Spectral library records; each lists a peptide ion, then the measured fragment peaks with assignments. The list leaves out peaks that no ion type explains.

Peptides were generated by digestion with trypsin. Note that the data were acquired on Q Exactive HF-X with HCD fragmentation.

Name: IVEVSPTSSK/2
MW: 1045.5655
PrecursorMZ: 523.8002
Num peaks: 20
102.057 8 imm(E)
129.104 26 y1-H2O+
130.089 6 y1-NH3+
147.115 11 y1+
161.094 9 internal-TS-CO
171.079 6 internal-TS-H2O
185.167 100 a2+
189.090 6 internal-TS
201.126 10 internal-VE-CO
213.163 45 b2+
229.121 11 internal-VE
234.148 8 y2+
321.183 7 y3+
342.207 13 b3+
519.284 31 y5+
606.318 34 y6+
705.388 27 y7+
816.420 14 y8-H2O+
834.431 83 y8+
933.503 18 y9+
Certainty: 0.99